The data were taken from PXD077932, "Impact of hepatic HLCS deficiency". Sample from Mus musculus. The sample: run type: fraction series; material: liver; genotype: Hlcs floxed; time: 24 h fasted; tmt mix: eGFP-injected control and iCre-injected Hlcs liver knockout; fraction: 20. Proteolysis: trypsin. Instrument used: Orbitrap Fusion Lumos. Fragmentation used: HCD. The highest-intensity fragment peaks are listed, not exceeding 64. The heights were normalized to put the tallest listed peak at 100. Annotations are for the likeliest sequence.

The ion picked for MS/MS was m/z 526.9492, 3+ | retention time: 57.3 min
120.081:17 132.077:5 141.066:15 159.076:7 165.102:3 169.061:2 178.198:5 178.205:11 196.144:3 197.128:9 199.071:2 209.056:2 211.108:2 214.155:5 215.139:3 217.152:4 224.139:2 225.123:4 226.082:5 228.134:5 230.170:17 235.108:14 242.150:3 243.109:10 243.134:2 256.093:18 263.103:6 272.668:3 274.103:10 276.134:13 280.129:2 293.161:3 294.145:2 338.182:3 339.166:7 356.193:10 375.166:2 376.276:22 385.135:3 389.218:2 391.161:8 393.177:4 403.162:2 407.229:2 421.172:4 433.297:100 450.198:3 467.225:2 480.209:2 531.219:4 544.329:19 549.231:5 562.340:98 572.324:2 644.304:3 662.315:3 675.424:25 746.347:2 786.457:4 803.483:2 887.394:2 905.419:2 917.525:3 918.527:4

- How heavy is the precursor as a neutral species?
  1577.826 Da. Working: subtract the proton mass 1.00728 from the m/z, then multiply by 3.

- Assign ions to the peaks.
  * 376.28 = y1
* 433.30 = y2
* 217.15 = y2 2+
* 562.34 = y3
* 675.42 = y4
* 803.48 = y5
* 917.53 = y6
* 159.08 = b2
* 274.10 = b3
* 421.17 = b4
* 549.23 = b5
* 662.32 = b6
* 544.33 = y3-H2O
* 272.67 = y3-H2O 2+
* 786.46 = y5-NH3
* 141.07 = b2-H2O
* 256.09 = b3-H2O
* 403.16 = b4-H2O
* 531.22 = b5-H2O
* 644.30 = b6-H2O
* 887.39 = b8-NH3
* 393.18 = a4
* 214.16 = internal QL-CO
* 215.14 = internal LE-CO
* 225.12 = internal LE-H2O
* 228.13 = internal LN
* 235.11 = internal DF-CO
* 242.15 = internal QL
* 243.11 = internal NQ
* 243.13 = internal LE
* 263.10 = internal DF
* 276.13 = internal FQ
* 356.19 = internal QLN
* 389.22 = internal FQL
* 391.16 = internal DFQ
* 120.08 = imm F
* 230.17 = intact tag
* 918.53 = y6 isotope

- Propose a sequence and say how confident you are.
  GTDFQLNQLEGK(tmt)
Certainty: 99%

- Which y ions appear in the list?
  y1, y2, y3, y4, y5 and y6.